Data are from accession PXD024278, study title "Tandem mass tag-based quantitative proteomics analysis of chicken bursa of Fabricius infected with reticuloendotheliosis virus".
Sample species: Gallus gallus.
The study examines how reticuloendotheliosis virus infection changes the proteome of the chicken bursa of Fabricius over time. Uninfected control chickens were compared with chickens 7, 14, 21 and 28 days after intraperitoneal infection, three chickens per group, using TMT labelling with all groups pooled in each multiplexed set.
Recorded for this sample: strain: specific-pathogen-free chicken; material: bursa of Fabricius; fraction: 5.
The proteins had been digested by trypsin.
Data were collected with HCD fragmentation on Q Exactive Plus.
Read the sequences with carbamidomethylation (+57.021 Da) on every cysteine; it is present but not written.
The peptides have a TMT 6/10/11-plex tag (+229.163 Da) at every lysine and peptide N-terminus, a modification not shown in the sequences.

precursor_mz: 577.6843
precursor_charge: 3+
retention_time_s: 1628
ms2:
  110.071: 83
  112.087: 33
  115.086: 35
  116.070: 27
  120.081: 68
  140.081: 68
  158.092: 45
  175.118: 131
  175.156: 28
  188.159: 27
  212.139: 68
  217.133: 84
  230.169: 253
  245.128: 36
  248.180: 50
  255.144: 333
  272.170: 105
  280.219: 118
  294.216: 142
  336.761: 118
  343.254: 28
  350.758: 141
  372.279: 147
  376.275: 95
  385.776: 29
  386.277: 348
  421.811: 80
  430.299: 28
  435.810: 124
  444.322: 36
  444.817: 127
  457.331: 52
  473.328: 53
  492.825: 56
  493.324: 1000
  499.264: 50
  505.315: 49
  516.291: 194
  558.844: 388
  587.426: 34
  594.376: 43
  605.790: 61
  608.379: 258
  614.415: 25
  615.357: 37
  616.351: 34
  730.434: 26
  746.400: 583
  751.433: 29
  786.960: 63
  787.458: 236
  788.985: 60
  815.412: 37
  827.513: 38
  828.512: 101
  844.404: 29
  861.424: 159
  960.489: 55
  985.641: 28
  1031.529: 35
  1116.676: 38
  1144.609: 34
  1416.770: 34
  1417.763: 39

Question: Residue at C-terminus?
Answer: Arginine (R)

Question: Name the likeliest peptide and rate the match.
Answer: KLAVN[Deamidated]MVPFPR (0.99)

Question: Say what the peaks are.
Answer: 175.118 y1, 272.170 y2, 516.291 y4, 615.357 y5, 746.400 y6, 861.424 y7, 960.489 y8, 1031.529 y9, 1144.609 y10, 587.426 b1, 294.216 b1++, 350.758 b2++, 386.277 b3++, 435.810 b4++, 985.641 b5, 493.324 b5++, 1116.676 b6, 558.844 b6++, 608.379 b7++, 730.434 b9++, 158.092 y1-NH3, 255.144 y2-NH3, 499.264 y4-NH3, 844.404 y7-NH3, 217.133 int PF-CO, 245.128 int PF, 112.087 immonium R-NH3, 120.081 immonium F, 230.169 intact tag

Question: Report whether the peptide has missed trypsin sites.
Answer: Missed after K1; count 1.

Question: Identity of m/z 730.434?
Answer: m/z 730.434 is labelled b9++, which refers to the first 9 residues (KLAVNMVPF), charge 2+.

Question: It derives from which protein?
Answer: Tubulin beta-6 chain (P09207), residues 252 to 262 (shared; other genes: 12).

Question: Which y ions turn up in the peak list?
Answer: y1, y2, y4, y5, y6, y7, y8, y9 and y10.